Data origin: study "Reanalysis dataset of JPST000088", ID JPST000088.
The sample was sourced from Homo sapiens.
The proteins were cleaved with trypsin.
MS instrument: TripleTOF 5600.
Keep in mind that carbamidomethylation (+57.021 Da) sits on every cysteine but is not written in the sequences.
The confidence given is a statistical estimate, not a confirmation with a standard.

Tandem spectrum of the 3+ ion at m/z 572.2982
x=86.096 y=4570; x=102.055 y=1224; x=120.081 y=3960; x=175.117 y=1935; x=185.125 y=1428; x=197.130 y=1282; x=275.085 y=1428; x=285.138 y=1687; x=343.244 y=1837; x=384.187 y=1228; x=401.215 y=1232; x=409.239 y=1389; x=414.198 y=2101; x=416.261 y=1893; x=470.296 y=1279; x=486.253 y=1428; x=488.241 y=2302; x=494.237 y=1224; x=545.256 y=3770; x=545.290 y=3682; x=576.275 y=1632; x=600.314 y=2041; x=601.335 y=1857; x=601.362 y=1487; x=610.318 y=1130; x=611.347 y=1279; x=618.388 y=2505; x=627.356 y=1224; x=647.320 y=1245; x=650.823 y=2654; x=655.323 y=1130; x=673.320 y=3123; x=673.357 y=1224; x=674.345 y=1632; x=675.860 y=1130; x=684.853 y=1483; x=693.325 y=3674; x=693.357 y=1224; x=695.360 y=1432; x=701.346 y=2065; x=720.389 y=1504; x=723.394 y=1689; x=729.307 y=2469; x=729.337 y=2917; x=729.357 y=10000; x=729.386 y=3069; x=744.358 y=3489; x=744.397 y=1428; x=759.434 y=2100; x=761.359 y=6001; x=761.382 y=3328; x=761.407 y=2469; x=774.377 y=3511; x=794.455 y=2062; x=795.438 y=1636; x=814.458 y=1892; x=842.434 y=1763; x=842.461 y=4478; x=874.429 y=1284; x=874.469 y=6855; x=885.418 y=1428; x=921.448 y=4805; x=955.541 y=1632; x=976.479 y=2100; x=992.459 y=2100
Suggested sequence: VANEPVLAFTQGSPER (very strong)
Modified residues: none | Monoisotopic mass: 1713.8686 Da | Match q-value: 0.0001 | From protein: Delta-1-pyrroline-5-carboxylate dehydrogenase, mitochondrial (ALDH4A1, P30038) | Neutral mass: 1713.873 Da | Order taken from the database: V1-E4, P5-V6, Q11-G12, P14-E15
Annotated peaks:
* 86.10 = imm L/I
* 102.06 = imm E
* 120.08 = imm F
* 175.12 = y(1)
* 384.19 = y(3)-NH3
* 401.22 = y(3)
* 414.20 = b(4)
* 488.24 = y(4)
* 610.32 = b(6)
* 655.32 = y(6)-H2O
* 673.32 = y(6)
* 723.39 = b(7)
* 774.38 = y(7)
* 794.46 = b(8)
* 921.45 = y(8)